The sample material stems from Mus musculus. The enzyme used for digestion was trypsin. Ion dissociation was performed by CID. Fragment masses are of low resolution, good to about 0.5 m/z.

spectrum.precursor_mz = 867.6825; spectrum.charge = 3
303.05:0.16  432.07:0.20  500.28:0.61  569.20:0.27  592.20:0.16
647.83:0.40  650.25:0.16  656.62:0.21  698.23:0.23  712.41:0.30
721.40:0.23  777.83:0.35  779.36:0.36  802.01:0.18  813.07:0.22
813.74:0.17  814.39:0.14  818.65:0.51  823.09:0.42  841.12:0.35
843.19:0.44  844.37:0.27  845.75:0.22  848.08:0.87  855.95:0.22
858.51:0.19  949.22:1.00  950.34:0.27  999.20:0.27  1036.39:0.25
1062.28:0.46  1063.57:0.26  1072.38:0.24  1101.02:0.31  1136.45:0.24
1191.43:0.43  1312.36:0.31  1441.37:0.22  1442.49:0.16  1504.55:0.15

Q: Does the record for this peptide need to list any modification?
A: Affirmative: a TMT 6/10/11-plex tag on the N-terminus, carbamidomethylation on C3 and phosphorylation on S10.

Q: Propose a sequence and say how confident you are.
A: (+229.16)-EMC(+57.02)EGLLEES(+79.97)DGEDEHEAGR (confidence 99%)

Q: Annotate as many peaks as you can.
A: 303.05: y3; 432.07: y4; 500.28: y9^2+; 569.20: y5; 592.20: y11-H3PO4^2+; 650.25: b3; 656.62: y12-H3PO4^2+; 698.23: y6; 721.40: y13-H3PO4^2+; 777.83: y14-H3PO4^2+; 779.36: b4; 802.01: b11^2+; 813.07: y7; 845.75: b13-H3PO4^2+; 949.22: b6; 950.34: b6 isotope; 999.20: y9; 1036.39: b16-H3PO4^2+; 1062.28: b7; 1101.02: b17-H3PO4^2+; 1136.45: b18-H3PO4^2+; 1191.43: b8; 1441.37: y13-H3PO4; 1442.49: y13-H3PO4 isotope; 1504.55: b11-H3PO4